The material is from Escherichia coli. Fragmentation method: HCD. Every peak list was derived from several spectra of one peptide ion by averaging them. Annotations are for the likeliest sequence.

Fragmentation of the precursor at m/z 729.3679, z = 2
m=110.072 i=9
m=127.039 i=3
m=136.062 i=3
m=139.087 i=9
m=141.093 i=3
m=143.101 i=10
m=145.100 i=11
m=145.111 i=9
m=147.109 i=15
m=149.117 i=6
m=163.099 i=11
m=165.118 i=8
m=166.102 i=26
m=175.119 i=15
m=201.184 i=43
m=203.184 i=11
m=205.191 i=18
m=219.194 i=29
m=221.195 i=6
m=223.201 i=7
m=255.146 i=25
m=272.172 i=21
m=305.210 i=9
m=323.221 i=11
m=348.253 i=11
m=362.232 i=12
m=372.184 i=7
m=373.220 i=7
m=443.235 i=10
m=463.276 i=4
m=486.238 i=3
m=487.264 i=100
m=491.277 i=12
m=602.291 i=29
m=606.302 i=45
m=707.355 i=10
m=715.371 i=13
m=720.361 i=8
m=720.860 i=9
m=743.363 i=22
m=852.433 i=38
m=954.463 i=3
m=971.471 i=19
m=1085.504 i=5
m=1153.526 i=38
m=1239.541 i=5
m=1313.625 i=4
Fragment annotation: 175.119: y1, 272.172: y2, 373.220: y3, 487.264: y4, 602.291: y5, 715.371: y6, 852.433: y7, 362.232: b1, 491.277: b2, 606.302: b3, 743.363: b4, 971.471: b6, 486.238: b6++, 1085.504: b7, 255.146: y2-NH3, 463.276: a2, 720.361: prec-H2O++, 720.860: prec-NH3++, 110.072: imm H, 305.210: intact tag
Peptide candidates:
#1 (+304.21)-GEDHIN(+0.98)NTPR [secure]
Elemental formula: C53[13C]7H96N19[15N]O22
Matched intensity: 56%